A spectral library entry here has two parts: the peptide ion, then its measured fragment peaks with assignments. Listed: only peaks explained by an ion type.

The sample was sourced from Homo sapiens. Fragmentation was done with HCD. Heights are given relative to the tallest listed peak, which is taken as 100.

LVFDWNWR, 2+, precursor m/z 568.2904
* 120.081 (29) [immonium F]
* 159.092 (8) [immonium W]
* 175.119 (6) [y_1]
* 185.165 (81) [a_2]
* 213.160 (26) [b_2]
* 235.107 (4) [int(FD-CO)]
* 263.103 (4) [int(FD)]
* 301.130 (2) [int(WN)]
* 344.175 (2) [y_2-NH3]
* 361.198 (5) [y_2]
* 458.218 (2) [y_3-NH3]
* 475.242 (8) [y_3]
* 644.299 (2) [y_4-NH3]
* 661.320 (43) [y_4]
* 776.347 (29) [y_5]
* 923.416 (100) [y_6]
* 1022.483 (7) [y_7]
Assignment confidence: 99%

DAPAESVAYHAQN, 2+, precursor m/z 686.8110
* 101.072 (6) [immonium Q]
* 110.072 (24) [immonium H]
* 133.061 (16) [y_1]
* 136.076 (13) [immonium Y]
* 141.102 (43) [int(AP-CO)]
* 159.077 (25) [a_2]
* 169.097 (86) [int(AP)]
* 187.072 (15) [b_2]
* 200.104 (16) [int(AQ)]
* 243.109 (6) [y_2-H2O]
* 244.094 (12) [y_2-NH3]
* 261.120 (6) [y_2]
* 284.124 (21) [b_3]
* 298.140 (70) [int(PAE)]
* 301.130 (10) [int(YH)]
* 332.160 (5) [y_3]
* 355.161 (15) [b_4]
* 369.178 (5) [int(APAE)]
* 372.168 (16) [int(AYH)]
* 385.172 (18) [int(PAES)]
* 443.203 (12) [int(AYHA)]
* 469.214 (47) [y_4]
* 584.771 (11) [y_11-H2O++]
* 585.264 (17) [y_11-NH3++]
* 593.779 (100) [y_11++]
* 632.279 (31) [y_5]
* 703.316 (53) [y_6]
* 802.387 (25) [y_7]
* 872.396 (5) [y_8-NH3]
* 889.415 (58) [y_8]
* 1000.445 (13) [y_9-H2O]
* 1018.458 (43) [y_9]
* 1089.492 (40) [y_10]
* 1186.549 (17) [y_11]
Assignment confidence: 99%

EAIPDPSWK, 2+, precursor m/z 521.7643
* 129.102 (8) [y_1-H2O]
* 130.086 (4) [y_1-NH3]
* 147.113 (4) [y_1]
* 159.092 (6) [immonium W]
* 173.092 (18) [a_2]
* 183.076 (14) [b_2-H2O]
* 185.092 (8) [int(PS)]
* 201.087 (37) [b_2]
* 213.087 (15) [int(PD)]
* 314.172 (1) [b_3]
* 333.192 (11) [y_2]
* 353.161 (6) [int(PSW-H2O)]
* 365.182 (23) [y_6++]
* 371.171 (4) [int(PSW)]
* 397.171 (4) [int(PDPS)]
* 402.213 (1) [y_3-H2O]
* 420.224 (7) [y_3]
* 421.721 (1) [y_7++]
* 499.267 (8) [y_4-H2O]
* 517.277 (100) [y_4]
* 583.251 (3) [int(PDPSW)]
* 632.304 (9) [y_5]
* 711.351 (1) [y_6-H2O]
* 729.356 (54) [y_6]
* 842.436 (4) [y_7]
Assignment confidence: 99%

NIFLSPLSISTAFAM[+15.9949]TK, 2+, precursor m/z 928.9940
* 120.081 (42) [immonium F]
* 183.112 (8) [int(LS-H2O)]
* 183.149 (6) [int(PL-CO)]
* 200.139 (100) [a_2]
* 201.123 (7) [int(LS)]
* 211.144 (4) [int(PL)]
* 228.134 (94) [b_2]
* 233.165 (10) [int(IF-CO)]
* 248.160 (4) [y_2]
* 261.160 (17) [int(IF)]
* 280.165 (5) [int(LSP-H2O)]
* 298.176 (8) [int(LSP)]
* 330.181 (6) [int(FLS-H2O)]
* 347.207 (5) [a_3]
* 348.191 (19) [int(FLS)]
* 357.193 (4) [b_3-H2O]
* 358.175 (4) [b_3-NH3]
* 375.202 (92) [b_3]
* 395.195 (8) [y_3]
* 402.235 (5) [y_4-CH4SO]
* 411.260 (2) [int(LSPL)]
* 460.291 (2) [a_4]
* 466.233 (9) [y_4]
* 471.260 (5) [b_4-NH3]
* 488.286 (13) [b_4]
* 498.291 (2) [int(PLSIS)]
* 547.324 (6) [a_5]
* 549.301 (4) [y_5-CH4SO]
* 557.309 (2) [b_5-H2O]
* 575.319 (12) [b_5]
* 613.302 (15) [y_5]
* 620.341 (2) [y_6-CH4SO]
* 641.837 (4) [y_12++]
* 684.339 (11) [y_6]
* 685.350 (4) [y_13++]
* 721.388 (4) [y_7-CH4SO]
* 785.382 (8) [y_7]
* 808.418 (11) [y_8-CH4SO]
* 872.418 (25) [y_8]
* 921.505 (4) [y_9-CH4SO]
* 985.500 (9) [y_9]
* 1008.537 (8) [y_10-CH4SO]
* 1072.534 (19) [y_10]
* 1185.615 (5) [y_11]
* 1218.671 (38) [y_12-CH4SO]
* 1264.663 (4) [y_12-H2O]
* 1282.669 (73) [y_12]
* 1305.702 (20) [y_13-CH4SO]
* 1351.691 (2) [y_13-H2O]
* 1369.701 (39) [y_13]
* 1418.785 (8) [y_14-CH4SO]
* 1482.788 (14) [y_14]
* 1565.851 (4) [y_15-CH4SO]
* 1629.858 (7) [y_15]
Assignment confidence: 99%